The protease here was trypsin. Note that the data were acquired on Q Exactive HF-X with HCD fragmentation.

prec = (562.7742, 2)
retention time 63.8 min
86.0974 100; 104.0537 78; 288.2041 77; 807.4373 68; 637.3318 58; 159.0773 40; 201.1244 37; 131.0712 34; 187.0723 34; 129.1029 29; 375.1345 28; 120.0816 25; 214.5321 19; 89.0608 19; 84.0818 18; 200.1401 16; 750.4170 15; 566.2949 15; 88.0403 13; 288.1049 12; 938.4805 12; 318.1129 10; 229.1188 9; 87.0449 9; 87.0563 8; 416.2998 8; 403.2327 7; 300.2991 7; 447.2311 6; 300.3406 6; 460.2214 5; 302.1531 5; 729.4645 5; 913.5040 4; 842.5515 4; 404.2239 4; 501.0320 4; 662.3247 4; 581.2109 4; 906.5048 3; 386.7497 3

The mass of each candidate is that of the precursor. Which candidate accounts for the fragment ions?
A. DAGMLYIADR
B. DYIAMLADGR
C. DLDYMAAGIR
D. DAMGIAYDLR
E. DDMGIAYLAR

D. Matched b and y ions stand at 5 for A, 1 for B, 2 for C, 11 for D and 0 for E.

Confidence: confident
Identified fragments: 86.0974 imm(L/I) | 104.0537 imm(M) | 288.2041 y2 | 807.4373 y7 | 637.3318 y5 | 159.0773 a2 | 201.1244 internal-DL-CO | 187.0723 b2 | 375.1345 b4 | 750.4170 y6 | 566.2949 y4 | 88.0403 a1 | 938.4805 y8 | 318.1129 b3 | 229.1188 internal-DL | 403.2327 y3 | 302.1531 internal-MGI | 404.2239 y7²⁺